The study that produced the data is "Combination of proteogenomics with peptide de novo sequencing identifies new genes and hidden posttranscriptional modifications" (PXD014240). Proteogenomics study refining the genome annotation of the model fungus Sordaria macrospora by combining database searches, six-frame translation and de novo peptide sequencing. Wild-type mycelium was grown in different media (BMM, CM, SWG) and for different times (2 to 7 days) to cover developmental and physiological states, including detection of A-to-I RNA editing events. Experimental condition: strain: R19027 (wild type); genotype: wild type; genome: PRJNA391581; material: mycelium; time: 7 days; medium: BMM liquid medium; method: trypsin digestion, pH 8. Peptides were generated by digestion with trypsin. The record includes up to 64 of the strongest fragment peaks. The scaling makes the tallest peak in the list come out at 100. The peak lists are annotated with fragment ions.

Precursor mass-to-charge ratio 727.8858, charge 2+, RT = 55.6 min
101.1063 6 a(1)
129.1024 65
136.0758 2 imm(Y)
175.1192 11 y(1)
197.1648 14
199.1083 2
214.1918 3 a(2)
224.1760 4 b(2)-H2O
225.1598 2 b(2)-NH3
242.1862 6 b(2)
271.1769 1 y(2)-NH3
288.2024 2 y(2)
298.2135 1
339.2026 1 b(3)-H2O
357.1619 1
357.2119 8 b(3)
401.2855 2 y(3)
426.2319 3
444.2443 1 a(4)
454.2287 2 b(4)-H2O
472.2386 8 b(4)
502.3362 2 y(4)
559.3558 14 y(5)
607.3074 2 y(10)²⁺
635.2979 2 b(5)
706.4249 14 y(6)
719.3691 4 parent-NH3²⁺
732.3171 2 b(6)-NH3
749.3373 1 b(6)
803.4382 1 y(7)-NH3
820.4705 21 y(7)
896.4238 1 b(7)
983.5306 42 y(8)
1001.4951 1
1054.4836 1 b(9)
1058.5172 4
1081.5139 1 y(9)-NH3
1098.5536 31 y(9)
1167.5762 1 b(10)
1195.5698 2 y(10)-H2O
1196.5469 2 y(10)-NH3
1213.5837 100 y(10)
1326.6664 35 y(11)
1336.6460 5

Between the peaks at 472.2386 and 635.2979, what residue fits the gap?
The difference is 163.0593, which corresponds to tyrosine (Y), residue mass 163.0633.

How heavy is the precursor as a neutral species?
Mass (neutral) 1453.757 Da, computed as (m/z − 1.00728) × 2.

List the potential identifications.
{"KIDDYNFGTLLR": "high, 99%"}